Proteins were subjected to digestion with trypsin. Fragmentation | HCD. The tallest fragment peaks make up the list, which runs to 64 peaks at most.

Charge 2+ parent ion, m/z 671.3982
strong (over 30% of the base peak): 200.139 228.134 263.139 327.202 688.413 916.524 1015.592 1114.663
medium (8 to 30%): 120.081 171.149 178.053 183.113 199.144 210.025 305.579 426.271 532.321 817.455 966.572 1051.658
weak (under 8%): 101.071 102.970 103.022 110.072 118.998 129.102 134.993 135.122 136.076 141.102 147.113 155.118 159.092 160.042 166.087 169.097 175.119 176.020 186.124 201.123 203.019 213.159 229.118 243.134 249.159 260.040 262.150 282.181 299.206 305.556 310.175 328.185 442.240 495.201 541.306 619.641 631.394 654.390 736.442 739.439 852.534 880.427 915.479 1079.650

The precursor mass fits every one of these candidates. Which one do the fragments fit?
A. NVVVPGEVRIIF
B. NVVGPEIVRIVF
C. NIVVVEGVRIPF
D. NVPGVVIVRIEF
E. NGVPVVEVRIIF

Answer: C, NIVVVEGVRIPF. Matching b and y ions: 2 for A, 1 for B, 14 for C, 1 for D and 2 for E.

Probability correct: 0.99
Peaks accounted for: 120.08 imm F; 166.09 y1+; 171.15 int VV-CO; 199.14 int VV; 200.14 a2+; 201.12 int VE-CO; 213.16 int IV; 228.13 b2+; 229.12 int VE; 263.14 y2+; 299.21 a3+; 310.18 b3-NH3+; 327.20 b3+; 328.19 int VVE; 426.27 b4+; 442.24 int EGVR; 532.32 y4+; 631.39 y5+; 688.41 y6+; 817.46 y7+; 916.52 y8+; 966.57 b9+; 1015.59 y9+; 1051.66 a10+; 1079.65 b10+; 1114.66 y10+